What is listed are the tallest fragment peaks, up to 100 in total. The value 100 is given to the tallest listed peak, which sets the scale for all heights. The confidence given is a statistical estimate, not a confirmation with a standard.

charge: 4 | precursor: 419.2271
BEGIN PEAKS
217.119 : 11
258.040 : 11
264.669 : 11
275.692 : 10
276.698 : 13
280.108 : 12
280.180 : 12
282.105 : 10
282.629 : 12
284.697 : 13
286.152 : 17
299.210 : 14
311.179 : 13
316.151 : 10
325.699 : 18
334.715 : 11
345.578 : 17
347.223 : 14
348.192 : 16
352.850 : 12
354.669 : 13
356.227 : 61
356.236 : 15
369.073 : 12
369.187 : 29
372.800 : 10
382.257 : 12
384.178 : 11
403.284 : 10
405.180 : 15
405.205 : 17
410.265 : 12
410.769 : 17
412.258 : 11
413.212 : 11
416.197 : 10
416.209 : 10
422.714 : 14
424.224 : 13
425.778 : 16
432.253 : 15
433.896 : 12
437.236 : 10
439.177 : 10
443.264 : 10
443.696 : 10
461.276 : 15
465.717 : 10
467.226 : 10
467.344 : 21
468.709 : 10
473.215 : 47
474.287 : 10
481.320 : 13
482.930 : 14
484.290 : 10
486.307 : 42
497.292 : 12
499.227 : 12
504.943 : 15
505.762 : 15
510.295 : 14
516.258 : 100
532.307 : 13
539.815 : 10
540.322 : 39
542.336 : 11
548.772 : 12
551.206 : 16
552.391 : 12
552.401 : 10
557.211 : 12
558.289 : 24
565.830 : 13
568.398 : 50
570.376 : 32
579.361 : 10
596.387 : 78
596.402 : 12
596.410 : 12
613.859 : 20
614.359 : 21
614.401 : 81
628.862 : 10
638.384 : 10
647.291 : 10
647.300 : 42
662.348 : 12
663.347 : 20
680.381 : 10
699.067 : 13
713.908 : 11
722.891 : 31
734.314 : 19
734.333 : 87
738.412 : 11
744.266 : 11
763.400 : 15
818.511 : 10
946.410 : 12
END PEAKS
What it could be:
* QTSMFPRDPKRLTP | 0.99
Chemical formula: C73H120N22O21S | Backbone bonds with an ion: 7 of 13 | From protein: Aspartate--tRNA ligase, cytoplasmic (Dars1, Q922B2) | Protein positions: 488-501 | Neutral mass: 1672.879 Da | Residues whose order the peaks leave open: Q1-T2, S3-M4, P6-D8, R11-L12, T13-P14
Fragment matches: 217.119 = y2, 347.223 = y6-H2O²⁺, 356.227 = y6²⁺, 369.187 = int PRD, 382.257 = int PKR, 416.197 = b7-NH3²⁺, 473.215 = b8-H2O²⁺, 486.307 = y4, 516.258 = int FPRD, 540.322 = y9²⁺, 596.387 = y5-H2O, 613.859 = y10²⁺, 614.359 = y10²⁺+i, 614.401 = y5, 722.891 = y12²⁺, 946.410 = b8-NH3

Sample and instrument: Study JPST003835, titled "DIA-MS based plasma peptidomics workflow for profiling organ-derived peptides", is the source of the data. The origin of the sample is Mus musculus. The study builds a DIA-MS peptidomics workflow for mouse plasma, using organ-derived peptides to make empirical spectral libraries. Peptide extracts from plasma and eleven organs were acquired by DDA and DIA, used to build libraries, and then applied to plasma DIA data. Sample details: material: pancreas; extract: endogenous peptide extract. The peptides went into the measurement without being digested by a protease. Instrument: timsTOF HT.